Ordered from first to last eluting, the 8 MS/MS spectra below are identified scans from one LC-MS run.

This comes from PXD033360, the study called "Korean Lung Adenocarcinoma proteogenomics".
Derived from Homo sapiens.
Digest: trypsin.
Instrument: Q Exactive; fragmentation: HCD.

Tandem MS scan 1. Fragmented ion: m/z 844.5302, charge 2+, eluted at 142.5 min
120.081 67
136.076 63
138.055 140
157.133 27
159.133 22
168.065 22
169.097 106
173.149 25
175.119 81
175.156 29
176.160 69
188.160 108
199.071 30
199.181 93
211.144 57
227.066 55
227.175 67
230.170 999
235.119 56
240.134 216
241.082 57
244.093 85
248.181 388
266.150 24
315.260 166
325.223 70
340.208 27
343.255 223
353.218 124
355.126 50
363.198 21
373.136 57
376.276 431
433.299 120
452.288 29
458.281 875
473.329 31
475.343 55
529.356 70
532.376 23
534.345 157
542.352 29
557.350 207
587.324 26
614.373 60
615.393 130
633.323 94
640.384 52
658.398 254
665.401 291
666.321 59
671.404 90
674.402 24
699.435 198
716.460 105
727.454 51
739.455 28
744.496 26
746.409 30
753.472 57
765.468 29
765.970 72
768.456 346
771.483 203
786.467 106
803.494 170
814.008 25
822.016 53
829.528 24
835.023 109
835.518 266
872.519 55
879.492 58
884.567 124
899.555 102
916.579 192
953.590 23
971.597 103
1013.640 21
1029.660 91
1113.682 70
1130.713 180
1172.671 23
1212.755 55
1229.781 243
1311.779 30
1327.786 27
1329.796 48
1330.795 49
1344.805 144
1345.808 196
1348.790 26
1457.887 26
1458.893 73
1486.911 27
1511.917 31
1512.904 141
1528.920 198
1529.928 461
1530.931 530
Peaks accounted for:
- y1 +K(tmt), 376.276
- y2 +R, 532.376
- y4 +PS, 716.460
- y5 +S, 803.494
- y6 +L, 916.579
- y7 +I, 1029.660
- y8 +T, 1130.713
- y9 +V, 1229.781
- y9++, 615.393
- y10 +D, 1344.805
- b1 +(tmt)-L, 343.255
- b2 +D, 458.281
- b3 +V, 557.350
- b4 +T, 658.398
- b5 +I, 771.483
- b6 +L, 884.567
- b7 +S, 971.597
- b10 +PSR, 1311.779
- y4-NH3, 699.435
- y5-NH3, 786.467
- y6-NH3, 899.555
- y8-NH3, 1113.682
- y9-NH3, 1212.755
- y10-NH3, 1327.786
- b4-H2O, 640.384
- b5-H2O, 753.472
- b7-H2O, 953.590
- a1, 315.260
- a3, 529.356
- p-H2O++, 835.023
- p-NH3++, 835.518
- int. IL-CO, 199.181
- int. IL, 227.175
- intact tag, 230.170
- y10 isotope, 1345.808
Top candidate: (tmt)-LDVTILSPSRK(tmt) isolated at M+1
Confidence: confident, 99%
Calculated monoisotopic mass: 1686.0446 Da | Observed mass: 1687.046 Da (M+1 peak)

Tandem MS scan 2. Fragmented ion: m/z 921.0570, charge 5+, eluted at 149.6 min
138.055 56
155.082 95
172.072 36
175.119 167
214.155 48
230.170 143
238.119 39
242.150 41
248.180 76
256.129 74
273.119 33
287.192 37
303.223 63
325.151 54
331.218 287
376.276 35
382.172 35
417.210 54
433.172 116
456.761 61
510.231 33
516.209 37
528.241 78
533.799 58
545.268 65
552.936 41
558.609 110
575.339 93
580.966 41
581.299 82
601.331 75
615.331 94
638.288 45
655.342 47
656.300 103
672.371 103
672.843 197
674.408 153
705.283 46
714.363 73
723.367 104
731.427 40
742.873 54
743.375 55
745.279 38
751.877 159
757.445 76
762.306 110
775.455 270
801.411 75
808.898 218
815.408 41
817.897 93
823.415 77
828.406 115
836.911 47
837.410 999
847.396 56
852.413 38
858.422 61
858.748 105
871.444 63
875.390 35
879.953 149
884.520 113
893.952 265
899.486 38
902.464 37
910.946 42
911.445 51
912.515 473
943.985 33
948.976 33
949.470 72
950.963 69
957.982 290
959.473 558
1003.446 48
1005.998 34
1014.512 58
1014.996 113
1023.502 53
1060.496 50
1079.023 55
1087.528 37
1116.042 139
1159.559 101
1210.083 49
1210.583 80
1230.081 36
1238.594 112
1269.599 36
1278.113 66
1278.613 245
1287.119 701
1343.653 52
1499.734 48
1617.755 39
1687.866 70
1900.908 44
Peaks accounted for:
- y1 +R, 175.119
- y5, 672.371
- y6 +E, 801.411
- y13++, 817.897
- y15++ +SV, 910.946
- y16++ +P, 959.473
- y17++ +Q, 1023.502
- y18++ +Q, 1087.528
- y19++ +G, 1116.042
- y20++ +S, 1159.559
- y21++ +T, 1210.083
- y22++ +G, 1238.594
- y23++ +P, 1287.119
- y23+++, 858.422
- y24++ +L, 1343.653
- b1 +(tmt)-T, 331.218
- b3 +PF, 575.339
- b4 +V, 674.408
- b5 +T, 775.455
- b6 +H, 912.515
- b6++, 456.761
- b8++ +PG, 533.799
- b9++ +Y, 615.331
- b10++ +D, 672.843
- b11++ +T, 723.367
- b12++ +G, 751.877
- b13++ +N, 808.898
- b14++ +G, 837.410
- b15++ +I, 893.952
- b16++ +Q, 957.982
- y5-NH3, 655.342
- y8-NH3, 1060.496
- y13-NH3, 1617.755
- y16-NH3, 1900.908
- y16-NH3++, 950.963
- y17-NH3++, 1014.996
- y18-NH3++, 1079.023
- y22-NH3++, 1230.081
- y23-H2O++, 1278.113
- y23-NH3++, 1278.613
- b5-H2O, 757.445
- b11-H2O++, 714.363
- b12-H2O++, 742.873
- b14-H2O++, 828.406
- b16-H2O++, 948.976
- b16-NH3++, 949.470
- a1, 303.223
- a6, 884.520
- int. PG, 155.082
- int. GN, 172.072
- int. IQ-CO, 214.155
- int. PGT-H2O, 238.119
- int. IQ, 242.150
- int. PGT, 256.129
- int. TGN, 273.119
- int. PGYD, 433.172
- int. PGTSGQ, 528.241
- intact tag, 230.170
- b12-H2O++ isotope, 743.375
- y15++ isotope, 911.445
- y21++ isotope, 1210.583
Top candidate: (tmt)-TPFVTHPGYDTGNGIQLPGTSGQQPSVGQQMIFEEHGFRR isolated at M+1
Confidence: probable, 95%
Calculated monoisotopic mass: 4599.2556 Da | Observed mass: 4600.249 Da (M+1 peak)

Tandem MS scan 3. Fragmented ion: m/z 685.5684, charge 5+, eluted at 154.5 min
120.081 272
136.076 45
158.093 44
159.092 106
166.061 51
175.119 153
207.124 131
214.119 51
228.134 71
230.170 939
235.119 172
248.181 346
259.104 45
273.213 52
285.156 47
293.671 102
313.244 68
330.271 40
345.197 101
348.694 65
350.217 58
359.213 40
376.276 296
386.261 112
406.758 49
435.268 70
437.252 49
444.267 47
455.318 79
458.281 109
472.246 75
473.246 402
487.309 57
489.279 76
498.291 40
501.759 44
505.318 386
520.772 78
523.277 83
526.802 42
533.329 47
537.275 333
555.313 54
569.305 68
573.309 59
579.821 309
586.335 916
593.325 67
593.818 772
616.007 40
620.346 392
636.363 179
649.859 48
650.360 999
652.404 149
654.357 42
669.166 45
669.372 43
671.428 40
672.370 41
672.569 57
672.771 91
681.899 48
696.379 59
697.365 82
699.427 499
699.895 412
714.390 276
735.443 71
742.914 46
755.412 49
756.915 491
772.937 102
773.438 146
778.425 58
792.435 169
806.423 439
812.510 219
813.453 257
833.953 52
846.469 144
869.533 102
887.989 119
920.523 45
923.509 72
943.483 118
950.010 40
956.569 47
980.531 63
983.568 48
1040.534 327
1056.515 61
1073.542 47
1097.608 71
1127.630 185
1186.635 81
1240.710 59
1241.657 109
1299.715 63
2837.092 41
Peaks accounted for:
- y1 +K(tmt), 376.276
- y2 +E, 505.318
- y3 +D, 620.346
- y4 +W, 806.423
- y5 +H, 943.483
- y5++, 472.246
- y6 +P, 1040.534
- y6++, 520.772
- y8++ +FK(tmt), 772.937
- y9++ +F, 846.469
- b1 +(tmt)-D, 345.197
- b2 +V, 444.267
- b3 +E, 573.309
- b6++ +RTD, 473.246
- b7++ +G, 501.759
- b8 +A, 1073.542
- b8++, 537.275
- b9 +L, 1186.635
- b9++, 593.818
- b10 +L, 1299.715
- b10++, 650.360
- b11++ +V, 699.895
- b12++ +N, 756.915
- b13++ +A, 792.435
- y2-H2O, 487.309
- b8-NH3, 1056.515
- p-CH4SO^5, 672.370
- int. PH-CO, 207.124
- int. VN, 214.119
- int. PH, 235.119
- int. VNA, 285.156
- int. K(tmt)P, 455.318
- int. FFK(tmt), 652.404
- imm F, 120.081
- imm W, 159.092
- intact tag, 230.170
- p-CH4SO^5 isotope, 672.569
- p-CH4SO^5 2nd isotope, 672.771
- y8++ isotope, 773.438
Top candidate: (tmt)-DVERTDGALLVNAM(ox)FFK(tmt)PHWDEK(tmt) isolated at M+2
Confidence: confident, 99%
Calculated monoisotopic mass: 3420.8109 Da | Observed mass: 3422.806 Da (M+2 peak)

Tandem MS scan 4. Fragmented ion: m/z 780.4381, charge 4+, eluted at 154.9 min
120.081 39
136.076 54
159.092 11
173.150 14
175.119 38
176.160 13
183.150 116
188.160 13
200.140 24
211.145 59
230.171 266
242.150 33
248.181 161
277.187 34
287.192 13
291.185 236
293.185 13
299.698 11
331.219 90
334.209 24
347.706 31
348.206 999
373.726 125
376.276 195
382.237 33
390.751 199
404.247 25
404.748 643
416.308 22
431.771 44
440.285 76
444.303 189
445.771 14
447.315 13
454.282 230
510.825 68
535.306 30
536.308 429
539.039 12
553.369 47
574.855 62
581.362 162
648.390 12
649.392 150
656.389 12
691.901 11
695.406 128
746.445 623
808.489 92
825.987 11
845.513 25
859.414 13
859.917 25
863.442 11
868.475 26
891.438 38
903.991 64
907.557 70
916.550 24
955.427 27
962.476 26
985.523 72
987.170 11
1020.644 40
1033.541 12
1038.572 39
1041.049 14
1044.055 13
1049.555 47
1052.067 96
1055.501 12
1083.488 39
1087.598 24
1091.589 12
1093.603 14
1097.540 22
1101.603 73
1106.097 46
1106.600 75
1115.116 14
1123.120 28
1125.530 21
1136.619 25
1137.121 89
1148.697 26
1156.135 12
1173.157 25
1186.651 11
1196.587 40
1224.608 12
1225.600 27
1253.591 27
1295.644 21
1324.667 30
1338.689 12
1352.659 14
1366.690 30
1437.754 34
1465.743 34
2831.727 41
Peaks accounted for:
- y1 +K(tmt), 376.276
- y2 +C(cam), 536.308
- y3 +L, 649.392
- y4 +P, 746.445
- y4++, 373.726
- y5 +V, 845.513
- y6 +A, 916.550
- y13++, 868.475
- y14++ +A, 903.991
- y15++ +Y, 985.523
- y16++ +Q, 1049.555
- y17++ +I, 1106.097
- b1 +(tmt)-T, 331.219
- b2 +L, 444.303
- b3 +H, 581.362
- b3++, 291.185
- b4 +N, 695.406
- b4++, 348.206
- b5 +L, 808.489
- b5++, 404.748
- b6 +V, 907.557
- b6++, 454.282
- b7 +I, 1020.644
- b7++, 510.825
- b8 +Q, 1148.697
- b8++, 574.855
- b9++ +Y, 656.389
- b10++ +A, 691.901
- b16++, 1052.067
- b17++ +V, 1101.603
- b18++ +A, 1137.121
- b19++ +V, 1186.651
- y16-NH3++, 1041.049
- b6-NH3++, 445.771
- a2, 416.308
- a3, 553.369
- int. PL-CO, 183.150
- int. PL, 211.145
- int. IQ, 242.150
- int. NLVI, 440.285
- imm Y, 136.076
- intact tag, 230.171
- y17++ isotope, 1106.600
Top candidate: (tmt)-TLHNLVIQYASQGRYEVAVPLC(cam)K(tmt) isolated at M+1
Confidence: confident, 99%
Calculated monoisotopic mass: 3116.7211 Da | Observed mass: 3117.723 Da (M+1 peak)

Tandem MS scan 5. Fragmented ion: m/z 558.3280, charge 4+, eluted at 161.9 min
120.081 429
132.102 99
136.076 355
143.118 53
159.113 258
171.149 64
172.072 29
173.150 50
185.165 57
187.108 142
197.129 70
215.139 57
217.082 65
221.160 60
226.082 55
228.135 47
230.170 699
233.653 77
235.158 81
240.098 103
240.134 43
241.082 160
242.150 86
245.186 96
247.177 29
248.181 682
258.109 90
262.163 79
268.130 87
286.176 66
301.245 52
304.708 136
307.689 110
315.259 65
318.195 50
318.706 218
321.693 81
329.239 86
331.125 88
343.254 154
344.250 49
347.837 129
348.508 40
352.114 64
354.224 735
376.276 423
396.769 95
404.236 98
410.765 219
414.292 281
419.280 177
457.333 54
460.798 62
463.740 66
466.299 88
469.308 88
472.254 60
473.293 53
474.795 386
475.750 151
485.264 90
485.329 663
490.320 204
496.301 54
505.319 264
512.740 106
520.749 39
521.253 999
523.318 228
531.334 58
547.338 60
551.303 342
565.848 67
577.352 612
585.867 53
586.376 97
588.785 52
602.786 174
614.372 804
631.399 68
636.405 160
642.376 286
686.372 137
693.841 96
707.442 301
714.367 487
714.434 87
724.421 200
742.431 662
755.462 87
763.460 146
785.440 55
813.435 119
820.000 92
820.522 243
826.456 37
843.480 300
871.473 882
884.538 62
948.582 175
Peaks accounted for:
- y1 +K(tmt), 376.276
- y2 +N, 490.320
- y3 +S, 577.352
- y4 +F, 724.421
- b1 +(tmt)-V, 329.239
- b2 +H, 466.299
- b2++, 233.653
- b3 +G, 523.318
- b3++, 262.163
- b4 +L, 636.405
- b4++, 318.706
- b5 +A, 707.442
- b5++, 354.224
- b6 +L, 820.522
- b6++, 410.765
- b7 +Q, 948.582
- b7++, 474.795
- b8++ +I, 531.334
- y2-NH3, 473.293
- b9-H2O++, 565.848
- a1, 301.245
- int. GLA, 242.150
- int. SEN, 331.125
- imm F, 120.081
- intact tag, 230.170
Top candidate: (tmt)-VHGLALQISENLFSNK(tmt) isolated at M+2
Confidence: confident, 98%
Calculated monoisotopic mass: 2227.2730 Da | Observed mass: 2229.283 Da (M+2 peak)

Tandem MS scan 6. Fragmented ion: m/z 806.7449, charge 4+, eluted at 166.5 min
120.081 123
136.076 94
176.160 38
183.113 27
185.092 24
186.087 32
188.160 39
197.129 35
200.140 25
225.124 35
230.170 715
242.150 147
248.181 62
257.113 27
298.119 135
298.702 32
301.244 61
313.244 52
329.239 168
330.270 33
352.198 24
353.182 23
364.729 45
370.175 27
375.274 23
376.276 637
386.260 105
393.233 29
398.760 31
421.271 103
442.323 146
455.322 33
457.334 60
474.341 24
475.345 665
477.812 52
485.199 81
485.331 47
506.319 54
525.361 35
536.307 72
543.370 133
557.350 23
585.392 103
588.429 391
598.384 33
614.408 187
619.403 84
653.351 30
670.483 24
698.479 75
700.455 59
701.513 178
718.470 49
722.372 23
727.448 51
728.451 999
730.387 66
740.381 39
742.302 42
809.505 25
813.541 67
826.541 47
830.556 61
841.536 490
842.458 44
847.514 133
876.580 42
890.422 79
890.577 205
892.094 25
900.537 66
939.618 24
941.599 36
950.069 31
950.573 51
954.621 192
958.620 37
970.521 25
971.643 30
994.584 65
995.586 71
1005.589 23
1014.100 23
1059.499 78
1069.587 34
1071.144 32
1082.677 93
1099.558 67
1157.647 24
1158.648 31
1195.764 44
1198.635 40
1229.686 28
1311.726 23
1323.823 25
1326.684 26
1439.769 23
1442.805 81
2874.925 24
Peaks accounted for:
- y1 +K(tmt), 376.276
- y2 +V, 475.345
- y3 +L, 588.429
- y4 +L, 701.513
- y5 +E, 830.556
- y6 +Q, 958.620
- y11, 1442.805
- y12++ +K(tmt), 900.537
- y13++ +V, 950.069
- y14++ +Q, 1014.100
- b1 +(tmt)-V, 329.239
- b2 +I, 442.323
- b3 +T, 543.370
- b4 +A, 614.408
- b5 +N, 728.451
- b6 +I, 841.536
- b7 +L, 954.621
- b8 +Q, 1082.677
- b9 +L, 1195.764
- b10 +Q, 1323.823
- b12++ +VK(tmt), 890.577
- y2-H2O, 457.334
- y14-NH3++, 1005.589
- b3-H2O, 525.361
- a1, 301.244
- a5, 700.455
- a6, 813.541
- int. PS, 185.092
- int. AN, 186.087
- int. LQ, 242.150
- int. PSAN, 370.175
- int. K(tmt)P, 455.322
- int. PSAND, 485.199
- int. QVK(tmt), 585.392
- int. LQVK(tmt), 698.479
- intact tag, 230.170
- y13++ isotope, 950.573
Top candidate: (tmt)-VITANILQLQVK(tmt)PSANDQELLVK(tmt) isolated at M+2
Confidence: confident, 99%
Calculated monoisotopic mass: 3220.9367 Da | Observed mass: 3222.950 Da (M+2 peak)

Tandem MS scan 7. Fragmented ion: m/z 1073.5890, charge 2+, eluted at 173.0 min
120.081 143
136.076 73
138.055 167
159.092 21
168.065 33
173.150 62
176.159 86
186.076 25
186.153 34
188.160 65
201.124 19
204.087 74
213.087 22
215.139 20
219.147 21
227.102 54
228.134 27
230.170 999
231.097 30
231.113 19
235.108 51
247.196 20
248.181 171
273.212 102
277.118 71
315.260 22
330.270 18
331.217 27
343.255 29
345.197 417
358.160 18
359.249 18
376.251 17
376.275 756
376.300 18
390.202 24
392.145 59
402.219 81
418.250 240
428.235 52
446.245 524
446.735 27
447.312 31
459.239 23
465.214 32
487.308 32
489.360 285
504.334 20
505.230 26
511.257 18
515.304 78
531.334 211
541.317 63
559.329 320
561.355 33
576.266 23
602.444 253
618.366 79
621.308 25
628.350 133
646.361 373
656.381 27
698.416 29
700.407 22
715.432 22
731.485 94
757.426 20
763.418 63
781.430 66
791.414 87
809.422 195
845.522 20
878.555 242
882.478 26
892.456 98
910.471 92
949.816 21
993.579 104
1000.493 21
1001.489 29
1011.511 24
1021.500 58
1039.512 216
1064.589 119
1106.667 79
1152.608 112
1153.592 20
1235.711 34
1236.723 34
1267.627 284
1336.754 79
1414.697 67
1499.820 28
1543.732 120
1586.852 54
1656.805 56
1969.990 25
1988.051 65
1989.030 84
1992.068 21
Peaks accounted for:
- y1 +K(tmt), 376.275
- y2 +I, 489.360
- y3 +L, 602.444
- y4 +E, 731.485
- y5 +F, 878.555
- y6 +D, 993.579
- y7 +L, 1106.667
- y8 +E, 1235.711
- y9 +T, 1336.754
- y10 +Y, 1499.820
- y11 +S, 1586.852
- b1 +(tmt)-D, 345.197
- b2 +T, 446.245
- b3 +I, 559.329
- b4 +S, 646.361
- b5 +Y, 809.422
- b6 +T, 910.471
- b7 +E, 1039.512
- b8 +L, 1152.608
- b9 +D, 1267.627
- b10 +F, 1414.697
- b11 +E, 1543.732
- y1-NH3, 359.249
- b2-H2O, 428.235
- b3-H2O, 541.317
- b4-H2O, 628.350
- b5-H2O, 791.414
- b6-H2O, 892.456
- b7-H2O, 1021.500
- a2, 418.250
- a3, 531.334
- a4, 618.366
- a5, 781.430
- a6, 882.478
- int. IS, 201.124
- int. TE-H2O, 213.087
- int. TI, 215.139
- int. TE, 231.097
- int. FE, 277.118
- int. ELD, 358.160
- int. FEL, 390.202
- int. DFE, 392.145
- int. ELDF, 505.230
- imm F, 120.081
- imm Y, 136.076
- intact tag, 230.170
- y8 isotope, 1236.723
Top candidate: (tmt)-DTISYTELDFELIK(tmt) isolated at M+1
Confidence: confident, 99%
Calculated monoisotopic mass: 2144.1658 Da | Observed mass: 2145.163 Da (M+1 peak)

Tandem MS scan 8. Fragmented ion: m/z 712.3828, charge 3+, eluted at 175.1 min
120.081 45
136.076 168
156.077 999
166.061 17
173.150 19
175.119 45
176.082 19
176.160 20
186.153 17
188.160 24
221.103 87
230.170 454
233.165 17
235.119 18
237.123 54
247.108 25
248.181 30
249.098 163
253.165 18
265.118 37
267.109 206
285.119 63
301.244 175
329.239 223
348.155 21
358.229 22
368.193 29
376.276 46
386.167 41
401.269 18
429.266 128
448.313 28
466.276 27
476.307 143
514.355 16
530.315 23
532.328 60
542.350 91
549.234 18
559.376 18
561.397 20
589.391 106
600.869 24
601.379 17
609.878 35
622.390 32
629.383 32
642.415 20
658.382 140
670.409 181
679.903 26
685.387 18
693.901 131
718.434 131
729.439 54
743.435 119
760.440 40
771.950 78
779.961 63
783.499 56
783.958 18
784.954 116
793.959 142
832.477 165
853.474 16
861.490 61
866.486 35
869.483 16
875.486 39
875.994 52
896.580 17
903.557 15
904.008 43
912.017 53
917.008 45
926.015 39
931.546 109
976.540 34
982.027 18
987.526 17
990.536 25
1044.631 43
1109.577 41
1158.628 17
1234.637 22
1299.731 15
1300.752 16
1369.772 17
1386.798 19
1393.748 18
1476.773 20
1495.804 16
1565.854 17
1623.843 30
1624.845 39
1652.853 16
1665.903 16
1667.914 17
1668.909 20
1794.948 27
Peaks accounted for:
- y1 +H, 156.077
- y2 +E, 285.119
- y3 +T, 386.167
- y4 +Y, 549.234
- b1 +(tmt)-V, 329.239
- b2 +F, 476.307
- b3 +L, 589.391
- b4 +E, 718.434
- b5 +N, 832.477
- b6 +V, 931.546
- b7 +I, 1044.631
- b8++ +R, 600.869
- b9++ +D, 658.382
- b10 +A, 1386.798
- b10++, 693.901
- b11++ +V, 743.435
- b12++ +T, 793.959
- b13++ +Y, 875.486
- b14++ +T, 926.015
- b15++ +E, 990.536
- y2-H2O, 267.109
- b10-NH3, 1369.772
- b10-NH3++, 685.387
- b12-H2O++, 784.954
- b13-H2O++, 866.486
- b14-H2O++, 917.008
- b15-NH3++, 982.027
- a1, 301.244
- a2, 448.313
- a3, 561.397
- int. TY-CO, 237.123
- int. TY-H2O, 247.108
- int. TY, 265.118
- imm F, 120.081
- imm Y, 136.076
- intact tag, 230.170
- b13++ isotope, 875.994
Top candidate: (tmt)-VFLENVIRDAVTYTEH
Confidence: confident, 99%
Calculated monoisotopic mass: 2134.1262 Da | Observed mass: 2134.127 Da | Termini: one end was not made by the enzyme